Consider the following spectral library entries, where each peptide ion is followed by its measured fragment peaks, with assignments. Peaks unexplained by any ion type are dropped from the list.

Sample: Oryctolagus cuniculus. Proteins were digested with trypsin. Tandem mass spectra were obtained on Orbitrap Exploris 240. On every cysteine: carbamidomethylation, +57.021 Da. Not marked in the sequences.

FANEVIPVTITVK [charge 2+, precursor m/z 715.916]
'120.081','100' [imm(F)];
'129.102','10' [y1-H2O];
'130.086','4' [y1-NH3];
'147.113','8' [y1];
'158.092','3' [internal-AN-CO];
'169.134','2' [internal-PV-CO];
'186.088','4' [internal-AN];
'191.118','8' [a2];
'197.129','3' [internal-PV];
'201.123','3' [internal-VT];
'215.139','3' [internal-TI];
'216.098','4' [internal-NE-CO];
'219.113','6' [b2];
'226.082','3' [internal-NE-H2O];
'244.094','10' [internal-NE];
'280.166','3' [internal-PVT-H2O];
'298.177','5' [internal-PVT];
'315.130','3' [internal-ANE];
'333.157','5' [b3];
'343.163','7' [internal-NEV];
'347.229','4' [y3];
'411.261','3' [internal-IPVT];
'462.200','5' [b4];
'512.311','2' [internal-PVTIT];
'561.363','4' [y5];
'757.484','28' [y7];
'870.569','12' [y8];
'969.633','5' [y9]
Estimated confidence: 99%

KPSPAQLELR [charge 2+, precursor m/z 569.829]
'158.092','15' [y1-NH3];
'175.119','59' [y1];
'226.155','23' [b2];
'288.203','30' [y2];
'313.188','14' [b3];
'413.743','22' [y7++];
'658.386','14' [y5];
'729.428','18' [y6];
'826.480','71' [y7];
'913.511','65' [y8];
'1010.566','100' [y9]
Estimated confidence: 90%